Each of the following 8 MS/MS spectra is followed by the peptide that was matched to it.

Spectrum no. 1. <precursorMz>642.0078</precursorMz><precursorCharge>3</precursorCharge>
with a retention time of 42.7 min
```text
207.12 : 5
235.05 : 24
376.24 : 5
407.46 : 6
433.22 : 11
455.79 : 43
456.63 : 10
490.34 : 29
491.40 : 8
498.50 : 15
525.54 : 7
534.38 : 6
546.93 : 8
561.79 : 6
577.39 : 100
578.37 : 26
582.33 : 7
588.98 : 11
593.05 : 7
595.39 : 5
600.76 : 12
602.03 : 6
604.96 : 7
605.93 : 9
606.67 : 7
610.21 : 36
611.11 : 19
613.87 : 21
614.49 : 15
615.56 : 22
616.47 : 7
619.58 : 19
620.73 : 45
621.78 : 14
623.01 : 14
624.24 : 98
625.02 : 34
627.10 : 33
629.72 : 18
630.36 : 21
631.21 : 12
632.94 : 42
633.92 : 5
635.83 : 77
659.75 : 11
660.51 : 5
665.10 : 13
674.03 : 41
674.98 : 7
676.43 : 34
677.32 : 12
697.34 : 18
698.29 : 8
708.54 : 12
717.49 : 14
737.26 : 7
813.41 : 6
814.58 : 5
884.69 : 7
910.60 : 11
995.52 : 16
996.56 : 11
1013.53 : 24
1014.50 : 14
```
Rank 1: [TMT6plex]-NHTDSAGTPHVSGGK[TMT6plex] picked at isotope +1 (prob. 0.99)
Fragment ions:
```text
207.12 : 5 = unassigned
235.05 : 24 = unassigned
376.24 : 5 = y1
407.46 : 6 = y6++
433.22 : 11 = y2
455.79 : 43 = y7++
456.63 : 10 = unassigned
490.34 : 29 = y3
491.40 : 8 = y3 isotope
498.50 : 15 = b8-H2O++
525.54 : 7 = unassigned
534.38 : 6 = unassigned
546.93 : 8 = b9-H2O++
561.79 : 6 = unassigned
577.39 : 100 = y4
578.37 : 26 = y4 isotope
582.33 : 7 = b3
588.98 : 11 = unassigned
593.05 : 7 = unassigned
595.39 : 5 = unassigned
600.76 : 12 = unassigned
602.03 : 6 = unassigned
604.96 : 7 = y11-H2O++
605.93 : 9 = unassigned
606.67 : 7 = unassigned
610.21 : 36 = unassigned
611.11 : 19 = unassigned
613.87 : 21 = y11++
614.49 : 15 = unassigned
615.56 : 22 = b10-H2O++
616.47 : 7 = unassigned
619.58 : 19 = unassigned
620.73 : 45 = unassigned
621.78 : 14 = unassigned
623.01 : 14 = unassigned
624.24 : 98 = b10++
625.02 : 34 = unassigned
627.10 : 33 = unassigned
629.72 : 18 = unassigned
630.36 : 21 = unassigned
631.21 : 12 = unassigned
632.94 : 42 = unassigned
633.92 : 5 = unassigned
635.83 : 77 = precursor-H2O+++
659.75 : 11 = unassigned
660.51 : 5 = unassigned
665.10 : 13 = unassigned
674.03 : 41 = b11++
674.98 : 7 = unassigned
676.43 : 34 = y5
677.32 : 12 = y5 isotope
697.34 : 18 = b4
698.29 : 8 = b4 isotope
708.54 : 12 = b12-H2O++
717.49 : 14 = b12++
737.26 : 7 = unassigned
813.41 : 6 = y6
814.58 : 5 = unassigned
884.69 : 7 = unassigned
910.60 : 11 = y7
995.52 : 16 = b8-H2O
996.56 : 11 = b8-H2O isotope
1013.53 : 24 = b8
1014.50 : 14 = b8 isotope
```

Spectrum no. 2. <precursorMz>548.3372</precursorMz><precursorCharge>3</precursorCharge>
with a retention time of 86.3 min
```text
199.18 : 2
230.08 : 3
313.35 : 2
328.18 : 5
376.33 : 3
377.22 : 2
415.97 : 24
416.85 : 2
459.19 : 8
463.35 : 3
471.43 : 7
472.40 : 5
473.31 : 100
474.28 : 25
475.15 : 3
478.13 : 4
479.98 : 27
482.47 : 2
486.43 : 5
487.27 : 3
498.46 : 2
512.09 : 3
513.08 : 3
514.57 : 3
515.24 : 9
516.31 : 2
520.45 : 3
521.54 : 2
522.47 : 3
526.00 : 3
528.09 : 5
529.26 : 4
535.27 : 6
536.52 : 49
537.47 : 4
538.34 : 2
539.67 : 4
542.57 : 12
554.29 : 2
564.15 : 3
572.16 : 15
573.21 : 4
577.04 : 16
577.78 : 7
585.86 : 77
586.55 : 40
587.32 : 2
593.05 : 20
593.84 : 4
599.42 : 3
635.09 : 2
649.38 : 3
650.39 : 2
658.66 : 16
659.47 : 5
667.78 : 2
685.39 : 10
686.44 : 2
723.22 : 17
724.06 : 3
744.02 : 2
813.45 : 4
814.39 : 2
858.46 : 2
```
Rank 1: TPEMIIQK[TMT6plex]PK[TMT6plex] (prob. 0.99)
Fragment ions:
```text
199.18 : 2 = b2
230.08 : 3 = unassigned
313.35 : 2 = unassigned
328.18 : 5 = b3
376.33 : 3 = y1
377.22 : 2 = unassigned
415.97 : 24 = y3++
416.85 : 2 = unassigned
459.19 : 8 = b4
463.35 : 3 = unassigned
471.43 : 7 = unassigned
472.40 : 5 = unassigned
473.31 : 100 = y2
474.28 : 25 = y2 isotope
475.15 : 3 = unassigned
478.13 : 4 = unassigned
479.98 : 27 = y4++
482.47 : 2 = unassigned
486.43 : 5 = unassigned
487.27 : 3 = unassigned
498.46 : 2 = unassigned
512.09 : 3 = unassigned
513.08 : 3 = unassigned
514.57 : 3 = unassigned
515.24 : 9 = unassigned
516.31 : 2 = unassigned
520.45 : 3 = unassigned
521.54 : 2 = unassigned
522.47 : 3 = unassigned
526.00 : 3 = unassigned
528.09 : 5 = unassigned
529.26 : 4 = unassigned
535.27 : 6 = unassigned
536.52 : 49 = y5++
537.47 : 4 = unassigned
538.34 : 2 = unassigned
539.67 : 4 = unassigned
542.57 : 12 = precursor-H2O+++
554.29 : 2 = b5-H2O
564.15 : 3 = unassigned
572.16 : 15 = b5
573.21 : 4 = b5 isotope
577.04 : 16 = b8-H2O++
577.78 : 7 = unassigned
585.86 : 77 = b8++
586.55 : 40 = unassigned
587.32 : 2 = unassigned
593.05 : 20 = y6++
593.84 : 4 = unassigned
599.42 : 3 = unassigned
635.09 : 2 = unassigned
649.38 : 3 = unassigned
650.39 : 2 = unassigned
658.66 : 16 = y7++
659.47 : 5 = unassigned
667.78 : 2 = unassigned
685.39 : 10 = b6
686.44 : 2 = b6 isotope
723.22 : 17 = y8++
724.06 : 3 = unassigned
744.02 : 2 = unassigned
813.45 : 4 = b7
814.39 : 2 = b7 isotope
858.46 : 2 = unassigned
```

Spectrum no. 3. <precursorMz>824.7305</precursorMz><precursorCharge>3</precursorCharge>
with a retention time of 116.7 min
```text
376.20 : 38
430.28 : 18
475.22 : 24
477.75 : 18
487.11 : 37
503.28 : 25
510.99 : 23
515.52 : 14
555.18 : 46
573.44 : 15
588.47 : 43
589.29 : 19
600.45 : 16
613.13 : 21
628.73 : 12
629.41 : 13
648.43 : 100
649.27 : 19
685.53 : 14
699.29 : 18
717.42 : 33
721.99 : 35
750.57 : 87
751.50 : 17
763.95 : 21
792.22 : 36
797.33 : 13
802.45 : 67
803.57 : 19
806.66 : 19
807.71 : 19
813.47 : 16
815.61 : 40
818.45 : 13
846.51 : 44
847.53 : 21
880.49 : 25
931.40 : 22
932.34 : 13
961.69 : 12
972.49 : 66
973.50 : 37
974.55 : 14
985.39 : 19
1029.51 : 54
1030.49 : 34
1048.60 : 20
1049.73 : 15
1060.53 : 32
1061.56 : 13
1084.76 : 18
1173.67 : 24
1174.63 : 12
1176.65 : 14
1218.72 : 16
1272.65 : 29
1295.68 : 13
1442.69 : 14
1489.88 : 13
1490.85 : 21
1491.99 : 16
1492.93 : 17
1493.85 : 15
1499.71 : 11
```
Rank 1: [TMT6plex]-M[Oxidation]FQEVSAADAFGPGTEGQVER picked at isotope +1 (prob. 0.90)
Fragment ions:
```text
376.20 : 38 = unassigned
430.28 : 18 = unassigned
475.22 : 24 = unassigned
477.75 : 18 = unassigned
487.11 : 37 = unassigned
503.28 : 25 = unassigned
510.99 : 23 = unassigned
515.52 : 14 = y10++
555.18 : 46 = unassigned
573.44 : 15 = unassigned
588.47 : 43 = y5
589.29 : 19 = y5 isotope
600.45 : 16 = unassigned
613.13 : 21 = unassigned
628.73 : 12 = unassigned
629.41 : 13 = unassigned
648.43 : 100 = b10++
649.27 : 19 = unassigned
685.53 : 14 = unassigned
699.29 : 18 = unassigned
717.42 : 33 = y6
721.99 : 35 = b11++
750.57 : 87 = b12++
751.50 : 17 = unassigned
763.95 : 21 = unassigned
792.22 : 36 = unassigned
797.33 : 13 = unassigned
802.45 : 67 = unassigned
803.57 : 19 = unassigned
806.66 : 19 = unassigned
807.71 : 19 = unassigned
813.47 : 16 = unassigned
815.61 : 40 = unassigned
818.45 : 13 = y7
846.51 : 44 = unassigned
847.53 : 21 = unassigned
880.49 : 25 = b5
931.40 : 22 = unassigned
932.34 : 13 = unassigned
961.69 : 12 = unassigned
972.49 : 66 = y9
973.50 : 37 = y9 isotope
974.55 : 14 = unassigned
985.39 : 19 = unassigned
1029.51 : 54 = y10
1030.49 : 34 = y10 isotope
1048.60 : 20 = unassigned
1049.73 : 15 = unassigned
1060.53 : 32 = unassigned
1061.56 : 13 = unassigned
1084.76 : 18 = b19++
1173.67 : 24 = unassigned
1174.63 : 12 = unassigned
1176.65 : 14 = y11
1218.72 : 16 = unassigned
1272.65 : 29 = unassigned
1295.68 : 13 = b10
1442.69 : 14 = b11
1489.88 : 13 = unassigned
1490.85 : 21 = unassigned
1491.99 : 16 = unassigned
1492.93 : 17 = unassigned
1493.85 : 15 = unassigned
1499.71 : 11 = b12
```

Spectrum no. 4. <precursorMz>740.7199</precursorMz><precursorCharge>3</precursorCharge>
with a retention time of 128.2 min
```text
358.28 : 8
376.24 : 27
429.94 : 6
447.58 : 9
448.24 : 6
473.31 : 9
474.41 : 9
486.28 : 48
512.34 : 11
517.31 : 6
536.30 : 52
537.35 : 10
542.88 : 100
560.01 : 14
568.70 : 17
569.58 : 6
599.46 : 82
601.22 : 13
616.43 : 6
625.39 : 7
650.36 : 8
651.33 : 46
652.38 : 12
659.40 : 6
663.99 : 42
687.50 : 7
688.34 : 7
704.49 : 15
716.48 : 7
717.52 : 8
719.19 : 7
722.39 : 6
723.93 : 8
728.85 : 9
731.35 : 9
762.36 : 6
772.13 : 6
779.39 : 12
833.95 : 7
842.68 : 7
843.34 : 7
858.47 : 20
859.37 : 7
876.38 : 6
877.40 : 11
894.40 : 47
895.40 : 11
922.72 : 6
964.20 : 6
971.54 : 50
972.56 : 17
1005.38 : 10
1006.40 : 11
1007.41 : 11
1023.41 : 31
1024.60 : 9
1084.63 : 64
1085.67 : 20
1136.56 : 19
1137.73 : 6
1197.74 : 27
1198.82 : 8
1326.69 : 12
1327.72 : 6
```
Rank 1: [TMT6plex]-LEEEQIILEDQN[Deamidated]C[Carbamidomethyl]K[TMT6plex] (prob. 0.95)
Fragment ions:
```text
358.28 : 8 = y1-H2O
376.24 : 27 = y1
429.94 : 6 = unassigned
447.58 : 9 = unassigned
448.24 : 6 = unassigned
473.31 : 9 = unassigned
474.41 : 9 = unassigned
486.28 : 48 = b6++
512.34 : 11 = y6++
517.31 : 6 = unassigned
536.30 : 52 = y2
537.35 : 10 = y2 isotope
542.88 : 100 = b7++
560.01 : 14 = y7-H2O++
568.70 : 17 = y7++
569.58 : 6 = unassigned
599.46 : 82 = b8++
601.22 : 13 = b3
616.43 : 6 = y8-H2O++
625.39 : 7 = y8++
650.36 : 8 = unassigned
651.33 : 46 = y3
652.38 : 12 = y3 isotope
659.40 : 6 = unassigned
663.99 : 42 = b9++
687.50 : 7 = unassigned
688.34 : 7 = unassigned
704.49 : 15 = unassigned
716.48 : 7 = unassigned
717.52 : 8 = unassigned
719.19 : 7 = unassigned
722.39 : 6 = unassigned
723.93 : 8 = unassigned
728.85 : 9 = unassigned
731.35 : 9 = unassigned
762.36 : 6 = y4-NH3
772.13 : 6 = unassigned
779.39 : 12 = y4
833.95 : 7 = b12-H2O++
842.68 : 7 = unassigned
843.34 : 7 = unassigned
858.47 : 20 = b5
859.37 : 7 = b5 isotope
876.38 : 6 = y5-H2O
877.40 : 11 = y5-NH3
894.40 : 47 = y5
895.40 : 11 = y5 isotope
922.72 : 6 = unassigned
964.20 : 6 = unassigned
971.54 : 50 = b6
972.56 : 17 = b6 isotope
1005.38 : 10 = y6-H2O
1006.40 : 11 = y6-NH3
1007.41 : 11 = unassigned
1023.41 : 31 = y6
1024.60 : 9 = y6 isotope
1084.63 : 64 = b7
1085.67 : 20 = b7 isotope
1136.56 : 19 = y7
1137.73 : 6 = y7 isotope
1197.74 : 27 = b8
1198.82 : 8 = b8 isotope
1326.69 : 12 = b9
1327.72 : 6 = b9 isotope
```

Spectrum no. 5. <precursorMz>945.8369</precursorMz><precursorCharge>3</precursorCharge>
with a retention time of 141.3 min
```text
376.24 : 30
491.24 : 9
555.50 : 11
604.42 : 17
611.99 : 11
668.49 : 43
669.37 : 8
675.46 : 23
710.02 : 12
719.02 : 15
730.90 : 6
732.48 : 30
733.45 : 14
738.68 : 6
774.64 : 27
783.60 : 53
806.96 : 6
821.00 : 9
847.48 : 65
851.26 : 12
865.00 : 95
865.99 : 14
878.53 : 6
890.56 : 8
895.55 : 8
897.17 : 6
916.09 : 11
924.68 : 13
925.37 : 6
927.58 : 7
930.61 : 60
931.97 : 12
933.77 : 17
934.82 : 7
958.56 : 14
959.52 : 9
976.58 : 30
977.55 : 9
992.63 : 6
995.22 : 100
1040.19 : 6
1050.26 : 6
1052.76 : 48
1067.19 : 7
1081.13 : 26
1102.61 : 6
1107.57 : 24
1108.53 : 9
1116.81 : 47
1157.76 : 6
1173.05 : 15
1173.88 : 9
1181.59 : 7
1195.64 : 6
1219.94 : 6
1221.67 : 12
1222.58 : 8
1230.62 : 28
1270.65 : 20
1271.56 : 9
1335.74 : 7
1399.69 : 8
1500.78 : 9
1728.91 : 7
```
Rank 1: [TMT6plex]-YK[TMT6plex]PMMIITEYMEN[Deamidated]GALDK[TMT6plex] (prob. 0.98)
Fragment ions:
```text
376.24 : 30 = y1
491.24 : 9 = y2
555.50 : 11 = b5++
604.42 : 17 = y3
611.99 : 11 = b6++
668.49 : 43 = b7++
669.37 : 8 = unassigned
675.46 : 23 = y4
710.02 : 12 = unassigned
719.02 : 15 = b8++
730.90 : 6 = unassigned
732.48 : 30 = y5
733.45 : 14 = unassigned
738.68 : 6 = unassigned
774.64 : 27 = b9-H2O++
783.60 : 53 = b9++
806.96 : 6 = unassigned
821.00 : 9 = unassigned
847.48 : 65 = y6
851.26 : 12 = unassigned
865.00 : 95 = b10++
865.99 : 14 = unassigned
878.53 : 6 = unassigned
890.56 : 8 = unassigned
895.55 : 8 = unassigned
897.17 : 6 = unassigned
916.09 : 11 = unassigned
924.68 : 13 = unassigned
925.37 : 6 = unassigned
927.58 : 7 = unassigned
930.61 : 60 = b11++
931.97 : 12 = unassigned
933.77 : 17 = unassigned
934.82 : 7 = unassigned
958.56 : 14 = y7-H2O
959.52 : 9 = unassigned
976.58 : 30 = y7
977.55 : 9 = y7 isotope
992.63 : 6 = unassigned
995.22 : 100 = b12++ or y15++
1040.19 : 6 = unassigned
1050.26 : 6 = unassigned
1052.76 : 48 = b13++
1067.19 : 7 = unassigned
1081.13 : 26 = b14++
1102.61 : 6 = unassigned
1107.57 : 24 = y8
1108.53 : 9 = y8 isotope
1116.81 : 47 = b15++
1157.76 : 6 = unassigned
1173.05 : 15 = b16++
1173.88 : 9 = unassigned
1181.59 : 7 = unassigned
1195.64 : 6 = unassigned
1219.94 : 6 = unassigned
1221.67 : 12 = b17-H2O++
1222.58 : 8 = unassigned
1230.62 : 28 = b17++
1270.65 : 20 = y9
1271.56 : 9 = y9 isotope
1335.74 : 7 = b7
1399.69 : 8 = y10
1500.78 : 9 = y11
1728.91 : 7 = b10
```

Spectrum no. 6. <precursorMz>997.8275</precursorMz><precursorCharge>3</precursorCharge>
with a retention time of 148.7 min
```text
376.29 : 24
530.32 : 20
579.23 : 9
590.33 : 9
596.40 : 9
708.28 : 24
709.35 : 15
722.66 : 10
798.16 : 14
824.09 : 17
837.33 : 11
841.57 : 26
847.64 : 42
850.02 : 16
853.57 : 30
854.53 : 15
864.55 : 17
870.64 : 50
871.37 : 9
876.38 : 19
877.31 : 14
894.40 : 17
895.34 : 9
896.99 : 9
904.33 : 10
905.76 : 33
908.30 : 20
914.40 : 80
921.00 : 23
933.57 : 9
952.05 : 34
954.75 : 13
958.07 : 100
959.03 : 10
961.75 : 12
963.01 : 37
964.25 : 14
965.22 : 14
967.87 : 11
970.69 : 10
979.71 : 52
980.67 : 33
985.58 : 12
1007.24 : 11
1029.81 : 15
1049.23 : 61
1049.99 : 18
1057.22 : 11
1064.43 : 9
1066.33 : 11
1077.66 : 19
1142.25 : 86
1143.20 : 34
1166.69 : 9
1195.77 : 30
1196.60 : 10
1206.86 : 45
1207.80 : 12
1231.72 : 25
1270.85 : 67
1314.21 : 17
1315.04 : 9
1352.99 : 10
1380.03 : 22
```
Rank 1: [TMT6plex]-ISLAEMLEDLHISQDATGEEGASMLT picked at isotope +1 (prob. 0.99)
Fragment ions:
```text
376.29 : 24 = unassigned
530.32 : 20 = unassigned
579.23 : 9 = y6
590.33 : 9 = unassigned
596.40 : 9 = b4-H2O
708.28 : 24 = y7
709.35 : 15 = unassigned
722.66 : 10 = unassigned
798.16 : 14 = b12++
824.09 : 17 = y16++
837.33 : 11 = y8
841.57 : 26 = b13++
847.64 : 42 = unassigned
850.02 : 16 = unassigned
853.57 : 30 = unassigned
854.53 : 15 = unassigned
864.55 : 17 = unassigned
870.64 : 50 = unassigned
871.37 : 9 = unassigned
876.38 : 19 = y9-H2O
877.31 : 14 = unassigned
894.40 : 17 = y9
895.34 : 9 = y9 isotope
896.99 : 9 = unassigned
904.33 : 10 = unassigned
905.76 : 33 = b14++
908.30 : 20 = unassigned
914.40 : 80 = unassigned
921.00 : 23 = unassigned
933.57 : 9 = unassigned
952.05 : 34 = unassigned
954.75 : 13 = unassigned
958.07 : 100 = unassigned
959.03 : 10 = unassigned
961.75 : 12 = unassigned
963.01 : 37 = b15++
964.25 : 14 = unassigned
965.22 : 14 = unassigned
967.87 : 11 = unassigned
970.69 : 10 = unassigned
979.71 : 52 = unassigned
980.67 : 33 = unassigned
985.58 : 12 = unassigned
1007.24 : 11 = unassigned
1029.81 : 15 = unassigned
1049.23 : 61 = b17++
1049.99 : 18 = unassigned
1057.22 : 11 = unassigned
1064.43 : 9 = unassigned
1066.33 : 11 = y11
1077.66 : 19 = b18++
1142.25 : 86 = b19++
1143.20 : 34 = unassigned
1166.69 : 9 = unassigned
1195.77 : 30 = unassigned
1196.60 : 10 = unassigned
1206.86 : 45 = b20++
1207.80 : 12 = unassigned
1231.72 : 25 = b9
1270.85 : 67 = b22++
1314.21 : 17 = b23++
1315.04 : 9 = unassigned
1352.99 : 10 = unassigned
1380.03 : 22 = b24++
```

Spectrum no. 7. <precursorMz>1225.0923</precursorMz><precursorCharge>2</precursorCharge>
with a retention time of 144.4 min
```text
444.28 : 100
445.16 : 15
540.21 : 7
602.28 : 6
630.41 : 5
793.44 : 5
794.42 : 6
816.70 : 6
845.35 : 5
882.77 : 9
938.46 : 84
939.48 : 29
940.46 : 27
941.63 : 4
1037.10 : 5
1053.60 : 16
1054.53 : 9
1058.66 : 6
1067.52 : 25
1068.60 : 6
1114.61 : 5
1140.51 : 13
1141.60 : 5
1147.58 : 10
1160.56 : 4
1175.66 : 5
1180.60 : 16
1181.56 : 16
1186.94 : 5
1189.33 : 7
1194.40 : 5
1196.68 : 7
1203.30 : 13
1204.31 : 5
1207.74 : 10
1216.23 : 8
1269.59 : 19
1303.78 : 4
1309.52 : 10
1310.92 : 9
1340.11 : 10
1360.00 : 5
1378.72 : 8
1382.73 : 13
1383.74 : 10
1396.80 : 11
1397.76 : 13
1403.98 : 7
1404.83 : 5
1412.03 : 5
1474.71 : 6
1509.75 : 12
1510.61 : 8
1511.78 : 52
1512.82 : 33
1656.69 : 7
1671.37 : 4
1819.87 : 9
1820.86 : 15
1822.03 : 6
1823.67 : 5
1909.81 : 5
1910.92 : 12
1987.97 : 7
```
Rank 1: [TMT6plex]-VN[Deamidated]GEYFLSELEPATEYMAR (prob. 0.95)
Fragment ions:
```text
444.28 : 100 = b2
445.16 : 15 = b2 isotope
540.21 : 7 = y4
602.28 : 6 = a4
630.41 : 5 = b4
793.44 : 5 = b5
794.42 : 6 = unassigned
816.70 : 6 = unassigned
845.35 : 5 = unassigned
882.77 : 9 = unassigned
938.46 : 84 = y8
939.48 : 29 = y8 isotope
940.46 : 27 = b6
941.63 : 4 = b6 isotope
1037.10 : 5 = unassigned
1053.60 : 16 = b7
1054.53 : 9 = b7 isotope
1058.66 : 6 = unassigned
1067.52 : 25 = y9
1068.60 : 6 = y9 isotope
1114.61 : 5 = unassigned
1140.51 : 13 = b8
1141.60 : 5 = b8 isotope
1147.58 : 10 = unassigned
1160.56 : 4 = unassigned
1175.66 : 5 = unassigned
1180.60 : 16 = y10
1181.56 : 16 = unassigned
1186.94 : 5 = unassigned
1189.33 : 7 = unassigned
1194.40 : 5 = unassigned
1196.68 : 7 = unassigned
1203.30 : 13 = unassigned
1204.31 : 5 = unassigned
1207.74 : 10 = unassigned
1216.23 : 8 = precursor-H2O++
1269.59 : 19 = b9
1303.78 : 4 = unassigned
1309.52 : 10 = y11
1310.92 : 9 = unassigned
1340.11 : 10 = unassigned
1360.00 : 5 = unassigned
1378.72 : 8 = y12-H2O
1382.73 : 13 = b10
1383.74 : 10 = b10 isotope
1396.80 : 11 = y12
1397.76 : 13 = unassigned
1403.98 : 7 = unassigned
1404.83 : 5 = unassigned
1412.03 : 5 = unassigned
1474.71 : 6 = unassigned
1509.75 : 12 = y13
1510.61 : 8 = y13 isotope
1511.78 : 52 = b11
1512.82 : 33 = b11 isotope
1656.69 : 7 = y14
1671.37 : 4 = unassigned
1819.87 : 9 = y15
1820.86 : 15 = unassigned
1822.03 : 6 = unassigned
1823.67 : 5 = unassigned
1909.81 : 5 = b15
1910.92 : 12 = unassigned
1987.97 : 7 = y17-H2O
```

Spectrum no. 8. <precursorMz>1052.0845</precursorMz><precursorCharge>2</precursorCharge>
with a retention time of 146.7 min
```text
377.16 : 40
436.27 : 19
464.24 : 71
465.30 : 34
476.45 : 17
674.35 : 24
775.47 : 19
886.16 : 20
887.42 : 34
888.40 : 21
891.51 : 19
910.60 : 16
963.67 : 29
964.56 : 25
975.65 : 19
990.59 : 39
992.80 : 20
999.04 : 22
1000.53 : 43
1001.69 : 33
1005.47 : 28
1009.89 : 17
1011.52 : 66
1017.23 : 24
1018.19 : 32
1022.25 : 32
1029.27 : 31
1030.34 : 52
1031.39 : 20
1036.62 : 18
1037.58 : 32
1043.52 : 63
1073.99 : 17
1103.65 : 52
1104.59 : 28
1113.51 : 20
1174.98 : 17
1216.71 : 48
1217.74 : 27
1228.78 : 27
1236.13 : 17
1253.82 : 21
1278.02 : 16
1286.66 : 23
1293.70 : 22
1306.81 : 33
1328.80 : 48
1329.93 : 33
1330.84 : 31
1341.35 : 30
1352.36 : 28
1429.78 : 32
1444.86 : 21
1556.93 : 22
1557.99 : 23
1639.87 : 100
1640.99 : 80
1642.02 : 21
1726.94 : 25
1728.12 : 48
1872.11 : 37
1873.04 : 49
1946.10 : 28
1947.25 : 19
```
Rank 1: [TMT6plex]-FSPLTTNLINLLAEN[Deamidated]GR (prob. 0.95)
Fragment ions:
```text
377.16 : 40 = b1
436.27 : 19 = a2
464.24 : 71 = b2
465.30 : 34 = unassigned
476.45 : 17 = unassigned
674.35 : 24 = b4
775.47 : 19 = b5
886.16 : 20 = unassigned
887.42 : 34 = y8
888.40 : 21 = y8 isotope
891.51 : 19 = unassigned
910.60 : 16 = unassigned
963.67 : 29 = unassigned
964.56 : 25 = unassigned
975.65 : 19 = unassigned
990.59 : 39 = b7
992.80 : 20 = unassigned
999.04 : 22 = unassigned
1000.53 : 43 = y9
1001.69 : 33 = y9 isotope
1005.47 : 28 = unassigned
1009.89 : 17 = unassigned
1011.52 : 66 = unassigned
1017.23 : 24 = unassigned
1018.19 : 32 = unassigned
1022.25 : 32 = unassigned
1029.27 : 31 = unassigned
1030.34 : 52 = unassigned
1031.39 : 20 = unassigned
1036.62 : 18 = unassigned
1037.58 : 32 = unassigned
1043.52 : 63 = precursor-H2O++
1073.99 : 17 = unassigned
1103.65 : 52 = b8
1104.59 : 28 = b8 isotope
1113.51 : 20 = y10
1174.98 : 17 = unassigned
1216.71 : 48 = b9
1217.74 : 27 = b9 isotope
1228.78 : 27 = unassigned
1236.13 : 17 = unassigned
1253.82 : 21 = unassigned
1278.02 : 16 = unassigned
1286.66 : 23 = unassigned
1293.70 : 22 = unassigned
1306.81 : 33 = unassigned
1328.80 : 48 = y12
1329.93 : 33 = y12 isotope
1330.84 : 31 = unassigned
1341.35 : 30 = unassigned
1352.36 : 28 = unassigned
1429.78 : 32 = y13
1444.86 : 21 = unassigned
1556.93 : 22 = b12
1557.99 : 23 = b12 isotope
1639.87 : 100 = y15
1640.99 : 80 = y15 isotope
1642.02 : 21 = unassigned
1726.94 : 25 = y16
1728.12 : 48 = unassigned
1872.11 : 37 = b15
1873.04 : 49 = b15 isotope
1946.10 : 28 = unassigned
1947.25 : 19 = unassigned
```

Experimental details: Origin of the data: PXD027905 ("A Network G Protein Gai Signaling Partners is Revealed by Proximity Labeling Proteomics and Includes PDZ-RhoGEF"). The sample material stems from Homo sapiens. Proteolysis: trypsin. Fragmentation: CID; instrument: Orbitrap Fusion. Fragment masses are of low resolution, good to about 0.5 m/z.